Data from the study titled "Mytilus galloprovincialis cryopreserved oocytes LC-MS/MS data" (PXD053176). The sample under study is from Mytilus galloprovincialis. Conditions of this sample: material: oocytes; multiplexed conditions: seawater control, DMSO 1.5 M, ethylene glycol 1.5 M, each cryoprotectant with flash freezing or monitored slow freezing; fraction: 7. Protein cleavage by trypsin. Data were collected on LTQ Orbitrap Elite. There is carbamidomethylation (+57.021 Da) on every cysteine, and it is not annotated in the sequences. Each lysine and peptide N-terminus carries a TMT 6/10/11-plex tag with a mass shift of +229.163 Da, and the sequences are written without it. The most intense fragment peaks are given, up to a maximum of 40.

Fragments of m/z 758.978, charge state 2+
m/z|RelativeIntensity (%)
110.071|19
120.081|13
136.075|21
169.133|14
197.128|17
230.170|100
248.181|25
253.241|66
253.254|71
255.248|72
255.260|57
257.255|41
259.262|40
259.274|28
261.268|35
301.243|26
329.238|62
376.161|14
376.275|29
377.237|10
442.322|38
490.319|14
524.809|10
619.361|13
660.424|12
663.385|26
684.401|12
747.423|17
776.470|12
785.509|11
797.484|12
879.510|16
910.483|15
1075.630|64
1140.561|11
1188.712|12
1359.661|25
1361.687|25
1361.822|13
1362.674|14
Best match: VIPVFIENK
Reliability: 0.99
Alternatives: none in contention
PTMs: only the fixed ones
Chemical formula: C67[13C]8H123N13[15N]2O17
Calculated monoisotopic mass: 1515.9430 Da
Share of listed intensity explained: 35%
Backbone bonds with an ion: 7 of 8
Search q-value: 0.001
Measured neutral mass: 1515.941 Da
Interpreted peaks:
230.170,cleaved tag
1075.630,y7
329.238,b1
442.322,b2
376.275,y1
301.243,a1
879.510,y5
490.319,y2
619.361,y3
120.081,imm. F
1188.712,y8
785.509,b5